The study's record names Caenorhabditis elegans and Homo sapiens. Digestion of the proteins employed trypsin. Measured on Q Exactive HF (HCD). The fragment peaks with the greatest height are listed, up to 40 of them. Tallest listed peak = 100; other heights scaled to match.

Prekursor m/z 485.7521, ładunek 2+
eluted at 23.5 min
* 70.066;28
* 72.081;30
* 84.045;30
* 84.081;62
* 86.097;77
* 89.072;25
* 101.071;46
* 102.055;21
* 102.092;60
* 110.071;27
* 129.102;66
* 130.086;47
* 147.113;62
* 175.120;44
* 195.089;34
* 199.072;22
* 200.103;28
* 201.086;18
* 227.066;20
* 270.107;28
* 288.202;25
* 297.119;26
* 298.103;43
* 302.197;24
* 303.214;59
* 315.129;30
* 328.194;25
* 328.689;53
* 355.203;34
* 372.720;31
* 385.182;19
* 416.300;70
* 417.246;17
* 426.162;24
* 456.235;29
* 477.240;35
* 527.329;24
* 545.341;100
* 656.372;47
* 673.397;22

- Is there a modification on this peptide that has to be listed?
  Yes, this peptide carries cyclisation to pyroglutamate on the N-terminus.

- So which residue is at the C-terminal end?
  Lysine [K].

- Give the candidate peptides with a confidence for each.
  #1 (pyro)-QDAQEIRK, secure

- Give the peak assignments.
    84.045 a1
  84.081 imm K-NH3
  86.097 imm L/I
  101.071 imm Q
  102.055 imm E
  129.102 y1-H2O
  130.086 y1-NH3
  147.113 y1
  199.072 a2
  200.103 internal AQ
  227.066 b2
  270.107 a3
  298.103 b3
  303.214 y2
  315.129 internal DAQ
  328.194 y5-H2O²⁺
  328.689 y5-NH3²⁺
  372.720 y6²⁺
  416.300 y3
  426.162 b4
  477.240 p-NH3²⁺
  527.329 y4-H2O
  545.341 y4
  656.372 y5-NH3
  673.397 y5

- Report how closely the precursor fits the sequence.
  The calculated m/z is 485.7513, so the error is +1.7 ppm.

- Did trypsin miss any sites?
  Missed after R7; count 1.

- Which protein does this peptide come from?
  Phosphoenolpyruvate carboxykinase [GTP] (pck-2, O02286, Caenorhabditis elegans), residues 619 to 626.